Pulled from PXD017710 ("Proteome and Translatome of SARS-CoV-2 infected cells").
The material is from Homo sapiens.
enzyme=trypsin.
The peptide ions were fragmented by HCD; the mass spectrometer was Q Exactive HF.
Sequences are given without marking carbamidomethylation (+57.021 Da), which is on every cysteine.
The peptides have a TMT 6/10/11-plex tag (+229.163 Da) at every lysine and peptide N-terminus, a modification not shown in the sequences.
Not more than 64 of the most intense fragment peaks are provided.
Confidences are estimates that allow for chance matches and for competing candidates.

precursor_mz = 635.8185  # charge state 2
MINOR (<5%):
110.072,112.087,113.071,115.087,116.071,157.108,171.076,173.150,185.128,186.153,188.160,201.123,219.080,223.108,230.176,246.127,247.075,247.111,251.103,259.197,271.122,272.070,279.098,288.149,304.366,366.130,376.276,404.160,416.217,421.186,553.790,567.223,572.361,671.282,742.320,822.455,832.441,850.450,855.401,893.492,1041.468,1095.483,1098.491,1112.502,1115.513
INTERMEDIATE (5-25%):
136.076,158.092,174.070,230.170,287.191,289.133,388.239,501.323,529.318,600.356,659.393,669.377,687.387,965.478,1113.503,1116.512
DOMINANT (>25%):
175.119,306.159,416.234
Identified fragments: immonium R-NH3 at 112.087; immonium Y at 136.076; y1-H2O+ at 157.108; y1-NH3+ at 158.092; y1+ at 175.119; int. LA at 185.128; int. DM-CO at 219.080; int. SY-CO at 223.108; intact tag at 230.170; int. DM at 247.075; int. SY at 251.103; a1+ at 259.197; int. YD at 279.098; b1+ at 287.191; y2-H2O+ at 288.149; y2-NH3+ at 289.133; y2+ at 306.159; int. SYD at 366.130; a2+ at 388.239; y3-NH3+ at 404.160; b2+ at 416.234; y3+ at 421.186; a3+ at 501.323; b3+ at 529.318; y4-NH3+ at 567.223; a4+ at 572.361; b4+ at 600.356; a5+ at 659.393; b5-H2O+ at 669.377; y5+ at 671.282; b5+ at 687.387; y6+ at 742.320; a6+ at 822.455; b6-H2O+ at 832.441; b6+ at 850.450; y7+ at 855.401; b7+ at 965.478
Assignment: GELASYDMR
ID confidence: near certain
Modified residues: only the fixed ones | Formula: C51[13C]4H88N13[15N]O18S | Backbone bonds with an ion: 8 of 8 | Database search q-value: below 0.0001 | Protein: Isocitrate dehydrogenase [NAD] subunit beta, mitochondrial (IDH3B, O43837) | Residues whose order the peaks leave open: none